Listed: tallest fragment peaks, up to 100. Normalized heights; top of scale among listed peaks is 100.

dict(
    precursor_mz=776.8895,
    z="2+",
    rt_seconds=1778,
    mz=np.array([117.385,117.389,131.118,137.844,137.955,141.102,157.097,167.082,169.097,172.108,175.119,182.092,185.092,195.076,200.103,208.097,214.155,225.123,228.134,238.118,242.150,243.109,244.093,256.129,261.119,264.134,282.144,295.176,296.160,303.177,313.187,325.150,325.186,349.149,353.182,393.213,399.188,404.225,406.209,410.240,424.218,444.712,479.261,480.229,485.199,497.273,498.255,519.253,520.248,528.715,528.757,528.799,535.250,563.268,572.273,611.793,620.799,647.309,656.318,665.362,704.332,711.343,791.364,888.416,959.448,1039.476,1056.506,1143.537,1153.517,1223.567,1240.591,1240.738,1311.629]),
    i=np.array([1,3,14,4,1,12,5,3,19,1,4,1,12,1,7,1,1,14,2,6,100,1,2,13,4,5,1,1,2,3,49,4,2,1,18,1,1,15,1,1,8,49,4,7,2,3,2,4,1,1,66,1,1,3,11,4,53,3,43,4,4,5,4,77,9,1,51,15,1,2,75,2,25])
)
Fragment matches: 175.119 -> y_1+ | 303.177 -> y_2+ | 404.225 -> y_3+ | 519.253 -> y_4+ | 647.309 -> y_5+ | 704.332 -> y_6+ | 791.364 -> y_7+ | 888.416 -> y_8+ | 444.712 -> y_8++ | 959.448 -> y_9+ | 480.229 -> y_9++ | 1056.506 -> y_10+ | 528.757 -> y_10++ | 1143.537 -> y_11+ | 572.273 -> y_11++ | 1240.591 -> y_12+ | 620.799 -> y_12++ | 1311.629 -> y_13+ | 656.318 -> y_13++ | 242.150 -> b_2+ | 313.187 -> b_3+ | 410.240 -> b_4+ | 497.273 -> b_5+ | 665.362 -> b_7+ | 1039.476 -> y_10-NH3+ | 520.248 -> y_10-NH3++ | 563.268 -> y_11-H2O++ | 1223.567 -> y_12-NH3+ | 611.793 -> y_12-H2O++ | 711.343 -> y_14-H2O++ | 225.123 -> b_2-NH3+ | 295.176 -> b_3-H2O+ | 296.160 -> b_3-NH3+ | 393.213 -> b_4-NH3+ | 479.261 -> b_5-H2O+ | 214.155 -> a_2+ | 141.102 -> AP-CO internal | 157.097 -> PS-CO internal | 167.082 -> PS-H2O internal | 169.097 -> AP internal | 172.108 -> QA-CO internal | 185.092 -> PS internal | 200.103 -> QA internal | 238.118 -> APS-H2O internal | 244.093 -> QD internal | 256.129 -> APS internal | 264.134 -> PSP-H2O internal | 282.144 -> PSP internal | 353.182 -> APSP internal | 485.199 -> PSGQD internal
Proposed sequence: IQAPSPAPSGQDTQR, probability 0.99
PTMs: none
Formula: C64H105N21O24
Error: +0.2 ppm
Intensity explained: 93%
Bond coverage: 13 of 14
From protein: Adenylyl cyclase-associated protein (PLOB_00029836, A0ABN8NUV2)
Location: 231-245
Residues the ladder does not order: I1-Q2

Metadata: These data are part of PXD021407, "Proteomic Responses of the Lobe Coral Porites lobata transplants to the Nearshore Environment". Organism: Porites lobata. The proteins were cleaved with trypsin. The instrument in this experiment was Q Exactive; ions were fragmented by HCD.